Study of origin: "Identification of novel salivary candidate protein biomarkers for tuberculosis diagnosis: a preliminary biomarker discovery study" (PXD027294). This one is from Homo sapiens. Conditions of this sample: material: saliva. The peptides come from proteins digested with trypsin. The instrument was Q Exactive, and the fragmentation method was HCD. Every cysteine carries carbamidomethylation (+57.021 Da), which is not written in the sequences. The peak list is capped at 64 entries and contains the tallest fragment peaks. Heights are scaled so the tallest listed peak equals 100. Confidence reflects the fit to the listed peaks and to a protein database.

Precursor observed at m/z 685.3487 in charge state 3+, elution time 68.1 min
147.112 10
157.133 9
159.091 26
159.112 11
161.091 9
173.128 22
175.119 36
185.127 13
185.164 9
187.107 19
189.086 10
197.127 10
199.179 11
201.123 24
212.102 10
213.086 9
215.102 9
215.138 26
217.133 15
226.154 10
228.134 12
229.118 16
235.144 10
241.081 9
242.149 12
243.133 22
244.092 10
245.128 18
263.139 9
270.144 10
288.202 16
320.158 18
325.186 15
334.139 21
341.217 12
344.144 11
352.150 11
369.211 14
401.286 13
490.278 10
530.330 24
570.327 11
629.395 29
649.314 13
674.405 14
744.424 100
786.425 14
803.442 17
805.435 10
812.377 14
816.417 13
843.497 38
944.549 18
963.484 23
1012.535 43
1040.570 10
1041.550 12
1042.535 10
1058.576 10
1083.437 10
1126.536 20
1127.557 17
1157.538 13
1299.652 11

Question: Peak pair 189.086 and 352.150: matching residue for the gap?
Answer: A difference of 163.064 is observed; it matches tyrosine (Y), residue mass 163.063.

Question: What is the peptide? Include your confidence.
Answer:
1) TSYVTSVEENTVDVEILR | 0.99

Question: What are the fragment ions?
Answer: a2+ (161.09); y1+ (175.12); b2+ (189.09); y2+ (288.20); b3-H2O+ (334.14); int. DVE (344.14); b3+ (352.15); y3+ (401.29); y4+ (530.33); y5+ (629.40); y6+ (744.42); y7+ (843.50); y8+ (944.55); y9-H2O+ (1040.57); y9-NH3+ (1041.55); y9+ (1058.58); y11-NH3+ (1299.65)

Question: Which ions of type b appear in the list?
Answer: b2 and b3.